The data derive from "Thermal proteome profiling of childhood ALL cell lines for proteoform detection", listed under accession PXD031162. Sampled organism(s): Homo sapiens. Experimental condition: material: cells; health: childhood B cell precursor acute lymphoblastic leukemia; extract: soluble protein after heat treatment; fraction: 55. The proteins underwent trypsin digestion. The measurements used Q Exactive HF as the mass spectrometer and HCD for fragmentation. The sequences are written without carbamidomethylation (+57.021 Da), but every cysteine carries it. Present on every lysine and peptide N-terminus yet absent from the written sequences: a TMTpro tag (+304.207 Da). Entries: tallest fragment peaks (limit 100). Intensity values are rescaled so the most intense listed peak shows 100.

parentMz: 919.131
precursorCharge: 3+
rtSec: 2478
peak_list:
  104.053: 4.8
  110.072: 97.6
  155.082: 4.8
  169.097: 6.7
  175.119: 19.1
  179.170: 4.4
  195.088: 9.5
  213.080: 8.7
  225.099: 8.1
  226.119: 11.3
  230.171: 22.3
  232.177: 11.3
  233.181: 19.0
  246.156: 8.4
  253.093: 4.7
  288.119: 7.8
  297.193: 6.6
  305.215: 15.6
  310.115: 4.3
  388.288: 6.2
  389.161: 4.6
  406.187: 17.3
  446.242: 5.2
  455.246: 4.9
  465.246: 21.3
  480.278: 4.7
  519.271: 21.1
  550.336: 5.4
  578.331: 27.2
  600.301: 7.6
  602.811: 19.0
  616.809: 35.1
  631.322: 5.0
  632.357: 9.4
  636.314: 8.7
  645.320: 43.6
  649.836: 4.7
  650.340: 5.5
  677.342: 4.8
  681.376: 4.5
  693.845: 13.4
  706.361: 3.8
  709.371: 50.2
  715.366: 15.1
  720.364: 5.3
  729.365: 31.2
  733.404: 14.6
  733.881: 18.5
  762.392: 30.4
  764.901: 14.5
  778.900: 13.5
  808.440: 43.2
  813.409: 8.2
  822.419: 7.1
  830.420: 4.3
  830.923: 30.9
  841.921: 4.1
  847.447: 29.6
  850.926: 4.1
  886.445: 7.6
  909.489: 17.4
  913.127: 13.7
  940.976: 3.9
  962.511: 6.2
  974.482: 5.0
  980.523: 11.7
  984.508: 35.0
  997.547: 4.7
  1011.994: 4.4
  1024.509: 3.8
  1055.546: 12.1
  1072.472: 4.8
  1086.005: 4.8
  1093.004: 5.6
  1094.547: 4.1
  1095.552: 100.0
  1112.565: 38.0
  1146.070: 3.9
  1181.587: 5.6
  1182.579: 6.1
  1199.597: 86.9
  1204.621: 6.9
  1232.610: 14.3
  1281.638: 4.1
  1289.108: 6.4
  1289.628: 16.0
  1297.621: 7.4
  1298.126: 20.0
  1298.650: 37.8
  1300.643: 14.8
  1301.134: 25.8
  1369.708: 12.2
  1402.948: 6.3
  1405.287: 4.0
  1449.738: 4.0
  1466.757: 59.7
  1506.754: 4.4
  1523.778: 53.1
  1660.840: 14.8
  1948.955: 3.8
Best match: CLMVTADHGPAVSGAHNTIICAR
Confidence in the match: confident
Mods: only the fixed ones; Monoisotopic mass: 2754.3688 Da; Share of listed intensity explained: 80%; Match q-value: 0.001; Taxon: Homo sapiens; Observed mass: 2754.371 Da; Cleavage: one end was not made by the enzyme
Marked peaks: immonium M at 104.053; immonium H at 110.072; int GP at 155.082; int PA at 169.097; y(1) at 175.119; int HG at 195.088; int DH-CO at 225.099; int GPA at 226.119; y(2) at 246.156; int DH at 253.093; int TAD at 288.119; cleaved tag at 305.215; int DHG at 310.115; y(3)-NH3 at 389.161; y(3) at 406.187; b(1) at 465.246; y(4) at 519.271; a(2) at 550.336; b(2) at 578.331; y(11)++ at 600.301; b(8)++ at 616.809; y(5) at 632.357; b(9)-H2O++ at 636.314; b(9)++ at 645.320; y(12)++ at 649.836; y(12)++ 13C at 650.340; a(3) at 681.376; b(10)++ at 693.845; b(3) at 709.371; b(11)-H2O++ at 720.364; b(11)++ at 729.365; y(6) at 733.404; y(14)++ at 733.881; y(15)++ at 762.392; b(12)++ at 778.900; b(4) at 808.440; b(13)-H2O++ at 813.409; b(13)++ at 822.419; y(7)-NH3 at 830.420; y(16)++ at 830.923; b(14)-H2O++ at 841.921; y(7) at 847.447; b(14)++ at 850.926; b(15)++ at 886.445; b(5) at 909.489; p-H2O+++ at 913.127; b(6)-H2O at 962.511; y(19)++ at 974.482; b(6) at 980.523; y(8) at 984.508; b(17)++ at 1011.994; y(9) at 1055.546; y(10)-H2O at 1094.547; b(7) at 1095.552; y(10) at 1112.565; y(22)++ at 1146.070; y(11)-H2O at 1181.587; y(11)-NH3 at 1182.579; y(11) at 1199.597; a(8) at 1204.621; b(8) at 1232.610; y(12)-NH3 at 1281.638; b(9) at 1289.628; y(13) at 1369.708; y(14)-NH3 at 1449.738; y(14) at 1466.757; y(15)-NH3 at 1506.754; y(15) at 1523.778; y(16) at 1660.840